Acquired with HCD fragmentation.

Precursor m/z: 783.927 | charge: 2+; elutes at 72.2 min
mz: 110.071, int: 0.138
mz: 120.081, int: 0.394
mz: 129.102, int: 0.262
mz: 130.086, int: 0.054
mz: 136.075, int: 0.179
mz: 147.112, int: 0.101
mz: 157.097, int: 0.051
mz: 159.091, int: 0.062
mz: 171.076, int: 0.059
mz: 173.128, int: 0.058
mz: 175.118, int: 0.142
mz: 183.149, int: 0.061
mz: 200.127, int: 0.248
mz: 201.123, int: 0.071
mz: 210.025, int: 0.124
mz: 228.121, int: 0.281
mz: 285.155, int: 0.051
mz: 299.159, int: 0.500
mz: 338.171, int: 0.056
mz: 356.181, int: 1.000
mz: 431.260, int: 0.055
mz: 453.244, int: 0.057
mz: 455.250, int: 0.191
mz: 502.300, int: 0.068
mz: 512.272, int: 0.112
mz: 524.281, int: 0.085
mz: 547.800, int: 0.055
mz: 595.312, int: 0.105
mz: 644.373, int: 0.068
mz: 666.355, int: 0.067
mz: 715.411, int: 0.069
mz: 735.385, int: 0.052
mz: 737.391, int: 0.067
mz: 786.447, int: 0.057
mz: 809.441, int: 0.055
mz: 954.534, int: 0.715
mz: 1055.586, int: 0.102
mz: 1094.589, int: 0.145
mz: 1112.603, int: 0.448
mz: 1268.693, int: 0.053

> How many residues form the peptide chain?
The peptide has 20 residues.

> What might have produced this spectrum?
GGIAGVGTPAAAAAAAAAAK
Reliability: probable, 90%

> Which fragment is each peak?
y1-H2O: 129.10
y1-NH3: 130.09
y1: 147.11
y2-NH3: 201.12
internal AGVG: 285.16
y5: 431.26
internal PAAAAA: 453.24
y6: 502.30
y14-H2O^2+: 547.80
b8-H2O: 595.31
y8: 644.37
y9: 715.41
y10: 786.45
y12: 954.53
y13: 1055.59
y14-H2O: 1094.59
y14: 1112.60
y16: 1268.69

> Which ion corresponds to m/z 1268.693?
m/z 1268.693 is identified as y16, representing the last 16 residues (GVGTPAAAAAAAAAAK), charge 1+.